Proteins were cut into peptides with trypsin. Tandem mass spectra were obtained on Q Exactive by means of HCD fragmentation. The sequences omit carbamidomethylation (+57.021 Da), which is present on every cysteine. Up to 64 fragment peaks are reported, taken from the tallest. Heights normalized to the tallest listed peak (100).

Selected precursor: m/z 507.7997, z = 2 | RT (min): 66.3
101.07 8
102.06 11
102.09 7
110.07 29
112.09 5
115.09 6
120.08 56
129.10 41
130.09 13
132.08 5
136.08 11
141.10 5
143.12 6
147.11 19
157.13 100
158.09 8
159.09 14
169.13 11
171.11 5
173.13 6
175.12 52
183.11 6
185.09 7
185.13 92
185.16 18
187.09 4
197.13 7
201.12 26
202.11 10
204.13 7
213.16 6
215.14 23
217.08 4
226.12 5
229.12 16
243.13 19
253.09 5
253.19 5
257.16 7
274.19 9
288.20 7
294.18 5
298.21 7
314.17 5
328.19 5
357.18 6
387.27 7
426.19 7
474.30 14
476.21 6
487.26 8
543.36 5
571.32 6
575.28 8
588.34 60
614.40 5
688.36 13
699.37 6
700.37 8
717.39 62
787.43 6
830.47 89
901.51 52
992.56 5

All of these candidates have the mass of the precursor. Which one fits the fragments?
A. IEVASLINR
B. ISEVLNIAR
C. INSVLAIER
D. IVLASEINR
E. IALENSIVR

Answer: E
Ion matches (b and y): 3 for A, 3 for B, 2 for C, 3 for D and 10 for E.

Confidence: very high, 99%
Peak annotations:
| m/z | ion |
|---|---|
| 157.13 | a2 |
| 185.13 | b2 |
| 830.47 | y7 |
| 717.39 | y6 |
| 588.34 | y5 |
| 175.12 | y1 |
| 901.51 | y8 |
| 201.12 | internal-SI |
| 215.14 | internal-LE-CO |
| 243.13 | internal-LE |
| 185.16 | internal-IV-CO |
| 474.30 | y4 |
| 102.06 | immonium E |
| 274.19 | y2 |
| 158.09 | y1-NH3 |
| 387.27 | y3 |
| 298.21 | b3 |
| 257.16 | y2-NH3 |
| 699.37 | y6-H2O |
| 357.18 | internal-LEN |
| 183.11 | internal-SI-H2O |
| 173.13 | internal-SI-CO |
| 571.32 | y5-NH3 |
| 213.16 | internal-IV |
| 112.09 | immonium R-NH3 |
| 314.17 | internal-ALE |